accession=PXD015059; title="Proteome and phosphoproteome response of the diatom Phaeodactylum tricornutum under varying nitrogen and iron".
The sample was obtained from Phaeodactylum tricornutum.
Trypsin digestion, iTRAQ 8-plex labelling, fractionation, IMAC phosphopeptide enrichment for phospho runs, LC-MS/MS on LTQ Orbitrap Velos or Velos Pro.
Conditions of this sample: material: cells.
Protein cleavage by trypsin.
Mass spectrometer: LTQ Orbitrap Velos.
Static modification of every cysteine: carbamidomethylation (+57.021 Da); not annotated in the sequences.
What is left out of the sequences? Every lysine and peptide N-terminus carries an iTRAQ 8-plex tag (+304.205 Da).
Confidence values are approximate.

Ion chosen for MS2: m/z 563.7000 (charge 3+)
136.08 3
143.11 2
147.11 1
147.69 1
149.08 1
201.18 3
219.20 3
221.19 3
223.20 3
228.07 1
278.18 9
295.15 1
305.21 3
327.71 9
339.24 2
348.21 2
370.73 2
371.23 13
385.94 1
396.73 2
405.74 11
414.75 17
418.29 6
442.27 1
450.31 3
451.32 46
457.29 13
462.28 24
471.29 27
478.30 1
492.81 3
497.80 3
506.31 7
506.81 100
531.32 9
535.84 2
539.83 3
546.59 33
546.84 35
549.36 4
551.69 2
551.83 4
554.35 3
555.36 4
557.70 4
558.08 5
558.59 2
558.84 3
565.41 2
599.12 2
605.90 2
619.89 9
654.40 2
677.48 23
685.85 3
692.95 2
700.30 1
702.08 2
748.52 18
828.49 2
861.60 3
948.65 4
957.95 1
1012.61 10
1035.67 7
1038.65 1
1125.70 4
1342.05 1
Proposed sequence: IHVSSLALLK, 99%
PTMs: only the fixed ones; Formula: C64[13C]14H137N19[15N]2O19; Calculated monoisotopic mass: 1688.0810 Da; Precursor error: -1.7 ppm; Matched intensity: 65%; Bonds covered: 9 of 9; Protein: MPN domain-containing protein (PTTT1_LOCUS11715, A0A8J9T1H9); Organism: Phaeodactylum tricornutum; Observed mass: 1688.078 Da; Order taken from the database: none
Peak annotations:
b2++: 278.18
b3++: 327.71
y3++: 339.24
b4++: 371.23
b5-H2O++: 405.74
b5++: 414.75
b1: 418.29
y1: 451.32
b6-H2O++: 462.28
b6++: 471.29
b7-H2O++: 497.80
b7++: 506.81
b2: 555.36
precursor-H2O+++: 557.70
b9++: 619.89
y3: 677.48
y4: 748.52
b5: 828.49
y5: 861.60
y6: 948.65
b7: 1012.61
y7: 1035.67
b8: 1125.70